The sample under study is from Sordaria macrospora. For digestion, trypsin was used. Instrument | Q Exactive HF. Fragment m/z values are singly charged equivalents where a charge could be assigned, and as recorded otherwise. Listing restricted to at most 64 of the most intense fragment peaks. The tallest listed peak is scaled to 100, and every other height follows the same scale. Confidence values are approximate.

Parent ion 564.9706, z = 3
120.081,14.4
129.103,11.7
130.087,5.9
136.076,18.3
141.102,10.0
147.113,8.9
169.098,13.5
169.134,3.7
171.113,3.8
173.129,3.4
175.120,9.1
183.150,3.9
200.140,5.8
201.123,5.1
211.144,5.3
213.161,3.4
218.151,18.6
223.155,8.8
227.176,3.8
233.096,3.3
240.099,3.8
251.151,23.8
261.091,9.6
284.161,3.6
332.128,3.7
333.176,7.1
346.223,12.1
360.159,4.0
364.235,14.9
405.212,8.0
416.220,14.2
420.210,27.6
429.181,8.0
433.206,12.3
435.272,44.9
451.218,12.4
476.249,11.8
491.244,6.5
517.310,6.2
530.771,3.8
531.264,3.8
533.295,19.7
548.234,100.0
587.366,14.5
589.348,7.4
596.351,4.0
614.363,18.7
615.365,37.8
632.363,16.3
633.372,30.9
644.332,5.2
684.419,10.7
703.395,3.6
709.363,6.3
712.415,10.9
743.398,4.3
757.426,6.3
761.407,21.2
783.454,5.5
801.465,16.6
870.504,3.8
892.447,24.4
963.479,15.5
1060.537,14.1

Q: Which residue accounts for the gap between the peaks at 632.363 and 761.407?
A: Subtraction gives 129.044, which matches the residue mass of glutamate (E) (129.043).

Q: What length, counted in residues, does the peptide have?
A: Peptide length = 16 residues.

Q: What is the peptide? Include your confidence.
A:
#1 HLIAPTPAMEVLSDAK, 99%

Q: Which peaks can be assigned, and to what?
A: 129.10 [y1-H2O+], 130.09 [y1-NH3+], 141.10 [internal-AP-CO], 147.11 [y1+], 169.10 [internal-AP], 200.14 [y2-H2O+], 201.12 [y2-NH3+], 213.16 [internal-VL], 218.15 [y2+], 223.16 [a2+], 227.18 [internal-LI], 233.10 [internal-ME-CO], 251.15 [b2+], 261.09 [internal-ME], 332.13 [internal-AME], 333.18 [y3+], 346.22 [b3-H2O+], 360.16 [internal-MEV], 364.24 [b3+], 420.21 [y4+], 429.18 [internal-PAME], 435.27 [b4+], 530.77 [y10++], 533.30 [y5+], 615.37 [b6-H2O+], 632.36 [y6+], 633.37 [b6+], 712.42 [b7-H2O+], 743.40 [y7-H2O+], 761.41 [y7+], 783.45 [b8-H2O+], 801.47 [b8+], 892.45 [y8+], 963.48 [y9+], 1060.54 [y10+]

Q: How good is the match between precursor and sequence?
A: The mass error is -1.0 ppm, as the calculated m/z is 564.9712.

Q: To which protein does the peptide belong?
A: NAD-specific glutamate dehydrogenase (SMACR_01896, A0A8S8ZTD9), residues 494 to 509.